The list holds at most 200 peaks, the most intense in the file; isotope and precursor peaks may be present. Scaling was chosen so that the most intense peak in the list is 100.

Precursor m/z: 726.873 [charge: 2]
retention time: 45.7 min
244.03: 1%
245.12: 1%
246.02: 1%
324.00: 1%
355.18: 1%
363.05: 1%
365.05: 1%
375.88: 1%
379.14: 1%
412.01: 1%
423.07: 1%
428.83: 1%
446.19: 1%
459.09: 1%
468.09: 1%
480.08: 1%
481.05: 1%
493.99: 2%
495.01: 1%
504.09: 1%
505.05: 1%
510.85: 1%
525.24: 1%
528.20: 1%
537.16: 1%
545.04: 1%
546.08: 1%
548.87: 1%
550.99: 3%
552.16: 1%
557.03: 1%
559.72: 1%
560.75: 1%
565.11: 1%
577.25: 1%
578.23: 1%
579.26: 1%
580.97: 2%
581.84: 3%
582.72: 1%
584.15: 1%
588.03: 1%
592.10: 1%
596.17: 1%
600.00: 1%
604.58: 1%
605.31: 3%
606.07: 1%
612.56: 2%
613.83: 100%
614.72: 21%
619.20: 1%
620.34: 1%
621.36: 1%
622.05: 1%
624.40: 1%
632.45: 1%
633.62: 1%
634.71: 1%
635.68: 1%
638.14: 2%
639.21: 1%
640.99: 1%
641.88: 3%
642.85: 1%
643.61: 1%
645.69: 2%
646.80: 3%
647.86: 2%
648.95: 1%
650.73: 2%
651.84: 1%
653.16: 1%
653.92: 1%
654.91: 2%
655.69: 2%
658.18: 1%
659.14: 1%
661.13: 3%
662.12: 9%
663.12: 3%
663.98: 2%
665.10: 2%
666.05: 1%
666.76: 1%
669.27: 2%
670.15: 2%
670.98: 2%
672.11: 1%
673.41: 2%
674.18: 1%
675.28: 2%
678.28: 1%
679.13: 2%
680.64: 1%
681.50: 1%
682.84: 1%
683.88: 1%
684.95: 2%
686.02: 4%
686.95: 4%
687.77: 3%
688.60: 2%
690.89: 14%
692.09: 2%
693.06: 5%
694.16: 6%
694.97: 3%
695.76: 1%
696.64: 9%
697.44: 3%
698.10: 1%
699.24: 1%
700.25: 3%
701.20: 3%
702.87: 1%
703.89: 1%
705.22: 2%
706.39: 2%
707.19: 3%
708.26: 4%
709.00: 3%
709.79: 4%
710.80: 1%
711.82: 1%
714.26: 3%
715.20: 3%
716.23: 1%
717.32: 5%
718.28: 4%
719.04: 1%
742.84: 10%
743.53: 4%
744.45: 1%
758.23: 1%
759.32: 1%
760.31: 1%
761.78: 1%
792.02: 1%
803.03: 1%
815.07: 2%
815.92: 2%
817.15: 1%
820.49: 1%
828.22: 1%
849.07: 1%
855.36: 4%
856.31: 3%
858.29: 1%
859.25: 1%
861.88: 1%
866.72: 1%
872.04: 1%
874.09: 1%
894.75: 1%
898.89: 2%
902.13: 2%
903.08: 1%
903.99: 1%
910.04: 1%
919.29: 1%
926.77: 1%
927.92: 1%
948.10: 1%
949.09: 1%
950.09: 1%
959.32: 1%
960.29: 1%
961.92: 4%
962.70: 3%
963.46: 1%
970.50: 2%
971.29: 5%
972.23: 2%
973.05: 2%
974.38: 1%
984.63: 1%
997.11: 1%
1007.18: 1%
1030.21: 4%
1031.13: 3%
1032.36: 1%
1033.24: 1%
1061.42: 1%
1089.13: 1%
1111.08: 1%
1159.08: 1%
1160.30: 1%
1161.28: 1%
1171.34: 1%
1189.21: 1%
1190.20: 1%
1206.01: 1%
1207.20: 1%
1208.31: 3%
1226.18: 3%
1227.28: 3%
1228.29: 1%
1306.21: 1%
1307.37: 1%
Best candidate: ILPVGASSFSEAM[Oxidation]K (95%)
Monoisotopic mass: 1451.7330 Da; Bonds covered: 1 of 13; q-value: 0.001; Precursor neutral mass: 1451.731 Da; Cleavage: one end was not made by the enzyme; Order not fixed by the main ion series: P3-K14
Explained peaks: 613.83 y12^2

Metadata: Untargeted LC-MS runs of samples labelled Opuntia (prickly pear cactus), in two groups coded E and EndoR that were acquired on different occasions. Cleavage enzyme: trypsin. MS2 fragmentation method: CID. Low-resolution MS/MS; allow 0.5 m/z on fragment masses.